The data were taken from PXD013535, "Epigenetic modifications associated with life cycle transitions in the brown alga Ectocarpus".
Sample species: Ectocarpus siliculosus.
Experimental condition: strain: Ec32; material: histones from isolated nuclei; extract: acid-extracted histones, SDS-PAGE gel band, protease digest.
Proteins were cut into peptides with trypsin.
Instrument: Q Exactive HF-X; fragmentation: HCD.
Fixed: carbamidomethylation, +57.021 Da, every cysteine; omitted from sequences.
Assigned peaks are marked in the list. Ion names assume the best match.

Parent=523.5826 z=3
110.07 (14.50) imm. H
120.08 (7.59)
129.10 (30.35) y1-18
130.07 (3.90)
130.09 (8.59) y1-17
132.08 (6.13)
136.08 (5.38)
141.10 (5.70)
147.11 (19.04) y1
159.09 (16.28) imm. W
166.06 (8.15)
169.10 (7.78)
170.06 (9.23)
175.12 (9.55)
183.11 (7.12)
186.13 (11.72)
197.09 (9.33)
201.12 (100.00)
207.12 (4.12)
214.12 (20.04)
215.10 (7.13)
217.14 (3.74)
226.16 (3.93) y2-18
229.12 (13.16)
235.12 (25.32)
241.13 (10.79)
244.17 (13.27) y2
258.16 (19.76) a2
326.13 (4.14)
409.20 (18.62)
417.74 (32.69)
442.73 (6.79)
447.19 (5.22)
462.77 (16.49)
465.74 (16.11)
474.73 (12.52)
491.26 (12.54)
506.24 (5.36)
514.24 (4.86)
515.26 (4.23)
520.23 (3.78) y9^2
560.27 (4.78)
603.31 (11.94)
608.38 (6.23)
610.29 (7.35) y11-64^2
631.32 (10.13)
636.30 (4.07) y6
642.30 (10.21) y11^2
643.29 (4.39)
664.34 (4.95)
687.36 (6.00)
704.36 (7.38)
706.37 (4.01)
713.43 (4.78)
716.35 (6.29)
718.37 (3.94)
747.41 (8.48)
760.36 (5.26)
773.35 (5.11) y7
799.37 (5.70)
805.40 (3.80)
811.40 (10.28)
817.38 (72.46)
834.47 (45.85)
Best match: WVMIEHHSSAM[Oxidation]PK
Posterior probability: 90%
Modifications: oxidation on M11 | Formula: C69H105N19O19S2 | Theoretical neutral mass: 1567.7276 Da | Precursor error: -1.0 ppm | Intensity explained: 20% | Backbone bonds with an ion: 6 of 12 | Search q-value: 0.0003 | Measured neutral mass: 1567.726 Da | Stretches of unproven order: W1-V2, M3-I4, E5-H6, S8-M11